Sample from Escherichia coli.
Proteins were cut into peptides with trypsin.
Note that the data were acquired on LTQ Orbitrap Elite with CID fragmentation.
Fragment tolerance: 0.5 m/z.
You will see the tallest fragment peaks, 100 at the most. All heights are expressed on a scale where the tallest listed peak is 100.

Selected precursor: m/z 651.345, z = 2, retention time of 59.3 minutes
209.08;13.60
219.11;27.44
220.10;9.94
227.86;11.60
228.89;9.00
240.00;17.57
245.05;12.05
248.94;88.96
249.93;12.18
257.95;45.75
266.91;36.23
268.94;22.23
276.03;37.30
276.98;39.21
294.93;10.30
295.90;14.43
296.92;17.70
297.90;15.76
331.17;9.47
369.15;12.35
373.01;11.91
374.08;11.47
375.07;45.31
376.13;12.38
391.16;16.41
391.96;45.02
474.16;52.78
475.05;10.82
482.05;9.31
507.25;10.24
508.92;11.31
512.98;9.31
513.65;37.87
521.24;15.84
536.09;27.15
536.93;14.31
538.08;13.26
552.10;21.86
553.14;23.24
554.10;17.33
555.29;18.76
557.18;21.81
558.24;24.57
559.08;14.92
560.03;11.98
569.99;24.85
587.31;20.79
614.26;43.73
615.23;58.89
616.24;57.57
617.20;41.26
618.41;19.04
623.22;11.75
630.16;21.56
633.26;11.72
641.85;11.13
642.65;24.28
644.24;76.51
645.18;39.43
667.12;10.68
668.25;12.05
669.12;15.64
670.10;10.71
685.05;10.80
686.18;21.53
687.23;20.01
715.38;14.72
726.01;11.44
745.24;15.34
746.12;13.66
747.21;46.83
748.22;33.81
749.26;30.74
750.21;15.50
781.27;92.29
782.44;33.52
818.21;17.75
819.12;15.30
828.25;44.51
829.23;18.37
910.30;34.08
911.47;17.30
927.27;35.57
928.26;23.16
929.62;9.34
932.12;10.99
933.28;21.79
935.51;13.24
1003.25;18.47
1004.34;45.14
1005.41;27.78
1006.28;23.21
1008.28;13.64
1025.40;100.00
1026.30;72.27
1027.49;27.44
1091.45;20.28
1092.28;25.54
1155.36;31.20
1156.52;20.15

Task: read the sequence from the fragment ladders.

From precursor m/z 651.345 and charge 2+, the neutral mass comes to 1300.675 Da.

y ladder (C-terminus first), start = water + proton (19.018):
y2 276.03: +257.01 = a gap (could be A + W, or C(+57.02) + P, or E + K/Q, or R + T, in either order)
y3 375.07: +99.04 = V
y4 474.16: +99.09 = V
y5 587.31: +113.15 = L/I
y6 644.24: +56.93 = G
y7 781.27: +137.03 = H
y8 910.30: +129.03 = E
y9 1025.40: +115.10 = D
What is left from the last y ion to MH+: 276.28 = a gap (could be E + F, or E + M(+15.99), or L/I + Y, in either order)

b series (read from the N-terminus; start 1.007, a proton):
b2 276.98: +275.97 = a gap (could be E + F, or E + M(+15.99), or L/I + Y, in either order)
b3 391.96: +114.98 = D
b? 828.25: +436.29 = unidentified residues
b? 927.27: +99.02 = V
b? 1155.36: +228.09 = a gap (could be D + L/I, or E + V, or M + P, or N + N, in either order)
How far from the last b ion to MH+ minus water? 128.31 = K/Q

The complement of y 276.03 lies 128.70 from b 1155.36: E

So far the sequence reads [275.97 Da]DEHGLVVE(K/Q), with masses in place of the unread parts. L stands for leucine or isoleucine, which have the same mass.

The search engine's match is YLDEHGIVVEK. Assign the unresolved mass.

275.97 Da is YL, whose residues add up to 276.147.
Whole peptide: calculated 1300.666 Da, measured 1300.675.

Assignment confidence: confident, 99%
Fragment annotation:
- 248.94: a2
- 276.03: y2
- 276.98: b2
- 375.07: y3
- 376.13: y3 isotope
- 391.16: y7²⁺
- 391.96: b3
- 474.16: y4
- 475.05: y4 isotope
- 513.65: b9²⁺ or y9²⁺
- 587.31: y5
- 644.24: y6
- 645.18: y6 isotope
- 781.27: y7
- 782.44: y7 isotope
- 828.25: b7
- 829.23: b7 isotope
- 910.30: y8
- 911.47: y8 isotope
- 927.27: b8
- 928.26: b8 isotope
- 1025.40: y9
- 1155.36: b10
- 1156.52: b10 isotope